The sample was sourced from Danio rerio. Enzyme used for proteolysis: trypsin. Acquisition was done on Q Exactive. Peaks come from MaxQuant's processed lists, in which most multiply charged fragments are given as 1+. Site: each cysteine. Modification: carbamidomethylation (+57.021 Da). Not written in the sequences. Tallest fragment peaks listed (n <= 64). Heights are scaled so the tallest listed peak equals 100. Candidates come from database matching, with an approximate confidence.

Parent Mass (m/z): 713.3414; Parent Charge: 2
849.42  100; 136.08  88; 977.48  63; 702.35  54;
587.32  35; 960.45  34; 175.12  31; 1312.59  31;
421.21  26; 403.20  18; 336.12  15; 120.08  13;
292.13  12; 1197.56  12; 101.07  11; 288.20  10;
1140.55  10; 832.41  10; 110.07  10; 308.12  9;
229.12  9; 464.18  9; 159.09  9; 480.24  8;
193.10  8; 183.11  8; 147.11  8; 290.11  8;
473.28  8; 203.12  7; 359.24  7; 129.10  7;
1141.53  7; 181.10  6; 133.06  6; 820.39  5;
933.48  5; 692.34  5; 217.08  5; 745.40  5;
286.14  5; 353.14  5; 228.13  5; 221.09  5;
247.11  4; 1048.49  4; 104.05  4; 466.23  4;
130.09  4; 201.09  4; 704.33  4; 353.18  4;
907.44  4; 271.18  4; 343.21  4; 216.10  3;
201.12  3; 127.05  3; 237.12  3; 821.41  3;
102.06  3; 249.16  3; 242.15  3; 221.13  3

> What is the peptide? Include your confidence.
LN[+0.9840]GYQFDNNALR
Confidence in the match: confident, 99%
Alternative assignments: n/a

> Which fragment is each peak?
175.12 y1 +R
288.20 y2 +L
359.24 y3 +A
473.28 y4 +N
587.32 y5 +N
702.35 y6 +D
849.42 y7 +F
977.48 y8 +Q
1140.55 y9 +Y
1197.56 y10 +G
1312.59 y11 +N[+0.9840]
229.12 b2 +LN[+0.9840]
286.14 b3 +G
271.18 y2-NH3
960.45 y8-NH3
480.24 y8-H2O++
201.12 a2
704.33 parent-H2O++
193.10 int GY-CO
221.09 int GY
292.13 int YQ
336.12 int N[+0.9840]GY
464.18 int N[+0.9840]GYQ
101.07 imm Q
120.08 imm F
136.08 imm Y

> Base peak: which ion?
It is y7 at m/z 849.42: the last 7 residues (FDNNALR), charge 1+.